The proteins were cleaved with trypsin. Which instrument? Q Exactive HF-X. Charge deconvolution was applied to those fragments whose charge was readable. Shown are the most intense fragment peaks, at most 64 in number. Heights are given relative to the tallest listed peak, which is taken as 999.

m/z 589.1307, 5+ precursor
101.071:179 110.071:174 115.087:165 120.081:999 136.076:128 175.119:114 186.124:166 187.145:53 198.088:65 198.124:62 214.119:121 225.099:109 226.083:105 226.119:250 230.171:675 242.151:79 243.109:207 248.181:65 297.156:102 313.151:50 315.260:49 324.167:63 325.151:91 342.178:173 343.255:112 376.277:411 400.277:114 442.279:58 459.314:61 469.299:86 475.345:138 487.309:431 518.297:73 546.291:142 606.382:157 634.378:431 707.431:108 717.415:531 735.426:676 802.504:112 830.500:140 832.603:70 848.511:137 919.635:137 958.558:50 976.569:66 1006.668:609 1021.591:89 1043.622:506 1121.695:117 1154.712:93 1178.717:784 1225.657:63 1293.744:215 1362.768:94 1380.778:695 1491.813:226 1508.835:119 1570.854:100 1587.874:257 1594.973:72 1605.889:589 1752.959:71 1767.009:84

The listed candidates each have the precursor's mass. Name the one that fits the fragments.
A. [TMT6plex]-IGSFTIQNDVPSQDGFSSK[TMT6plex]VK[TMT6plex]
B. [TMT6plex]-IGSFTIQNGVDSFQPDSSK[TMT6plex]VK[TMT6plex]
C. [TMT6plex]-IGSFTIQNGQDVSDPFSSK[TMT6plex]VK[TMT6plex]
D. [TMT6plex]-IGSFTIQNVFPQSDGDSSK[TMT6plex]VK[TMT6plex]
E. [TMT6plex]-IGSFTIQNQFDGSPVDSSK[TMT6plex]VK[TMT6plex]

(D)

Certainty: secure
Fragment assignments:
ion	m/z
imm Q	101.07
imm F	120.08
int. NV-CO	186.12
int. PQ-CO	198.12
int. NV	214.12
int. PQ	226.12
cleaved tag	230.17
int. IQ	242.15
int. QN	243.11
int. PQS	313.15
a(1)	315.26
int. QNV	342.18
b(1)	343.26
y(1)	376.28
b(2)	400.28
a(3)	459.31
b(3)-H2O	469.30
y(2)	475.35
b(3)	487.31
a(4)	606.38
b(4)	634.38
a(5)	707.43
b(5)-H2O	717.42
b(5)	735.43
b(6)-H2O	830.50
y(3)	832.60
b(6)	848.51
y(4)	919.64
b(7)-H2O	958.56
b(7)	976.57
y(5)	1006.67
y(6)	1121.70
y(7)	1178.72
y(8)	1293.74
y(9)-H2O	1362.77
y(9)	1380.78
y(10)-NH3	1491.81
y(10)	1508.84
y(11)-H2O	1587.87
y(11)	1605.89
y(12)	1752.96